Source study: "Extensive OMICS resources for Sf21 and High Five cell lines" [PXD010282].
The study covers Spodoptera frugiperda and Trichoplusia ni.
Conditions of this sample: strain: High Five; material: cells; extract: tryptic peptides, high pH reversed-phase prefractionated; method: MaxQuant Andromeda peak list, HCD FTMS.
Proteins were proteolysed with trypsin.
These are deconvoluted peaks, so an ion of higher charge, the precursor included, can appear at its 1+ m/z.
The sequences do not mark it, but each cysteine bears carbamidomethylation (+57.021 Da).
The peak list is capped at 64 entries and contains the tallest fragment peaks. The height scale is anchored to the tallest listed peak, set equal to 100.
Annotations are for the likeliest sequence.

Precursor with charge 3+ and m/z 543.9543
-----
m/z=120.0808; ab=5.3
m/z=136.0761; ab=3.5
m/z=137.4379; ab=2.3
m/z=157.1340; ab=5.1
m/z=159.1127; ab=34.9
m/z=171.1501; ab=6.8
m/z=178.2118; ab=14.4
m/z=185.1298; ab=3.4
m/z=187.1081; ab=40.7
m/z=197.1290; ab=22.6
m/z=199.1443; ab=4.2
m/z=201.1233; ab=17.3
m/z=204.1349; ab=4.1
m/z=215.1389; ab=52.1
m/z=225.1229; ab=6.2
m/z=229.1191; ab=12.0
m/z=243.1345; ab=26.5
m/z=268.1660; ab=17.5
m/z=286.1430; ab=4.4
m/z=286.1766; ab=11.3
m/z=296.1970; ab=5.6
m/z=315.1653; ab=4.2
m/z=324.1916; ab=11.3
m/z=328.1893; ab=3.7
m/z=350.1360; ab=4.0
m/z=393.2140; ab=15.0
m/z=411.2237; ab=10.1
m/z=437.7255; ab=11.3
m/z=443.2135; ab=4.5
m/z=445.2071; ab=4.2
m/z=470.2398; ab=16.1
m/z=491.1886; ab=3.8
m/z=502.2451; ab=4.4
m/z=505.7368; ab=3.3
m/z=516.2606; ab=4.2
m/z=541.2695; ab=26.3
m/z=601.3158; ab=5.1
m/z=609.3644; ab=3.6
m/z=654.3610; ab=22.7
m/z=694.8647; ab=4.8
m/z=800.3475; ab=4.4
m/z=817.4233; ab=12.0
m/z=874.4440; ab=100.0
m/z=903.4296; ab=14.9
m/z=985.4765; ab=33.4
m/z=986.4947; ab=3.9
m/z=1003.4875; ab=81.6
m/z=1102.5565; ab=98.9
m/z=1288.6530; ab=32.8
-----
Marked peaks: {"204.13": "y2", "470.24": "y4", "541.27": "y5", "654.36": "y6", "817.42": "y7", "874.44": "y8", "437.73": "y8^2+", "1003.49": "y9", "502.25": "y9^2+", "1102.56": "y10", "601.32": "y11^2+", "1288.65": "y12", "243.13": "b2", "187.11": "y2-NH3", "315.17": "y3-H2O", "985.48": "y9-H2O", "225.12": "b2-H2O", "324.19": "b3-H2O", "411.22": "b4-H2O", "609.36": "b6-H2O", "215.14": "a2", "157.13": "int. LA-CO", "171.15": "int. VV-CO", "185.13": "int. LA", "199.14": "int. VV", "201.12": "int. VE-CO", "229.12": "int. VE", "268.17": "int. VSV-H2O", "286.14": "int. VEG", "286.18": "int. VSV", "328.19": "int. VVE", "350.14": "int. EGY", "136.08": "imm Y"}
Proposed peptide: ELVSVVEGYLAHEGK
Match confidence: secure
Modified residues: none
Molecular formula: C73H116N18O24
Mass error: +0.1 ppm
Matched intensity: 82%
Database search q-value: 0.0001
From protein: LOW QUALITY PROTEIN: nuclear pore complex protein Nup205 (LOC113493667, A0A7E5VGK5)
Species: Trichoplusia ni
Residues whose order the peaks leave open: E1-L2, H12-E13, G14-K15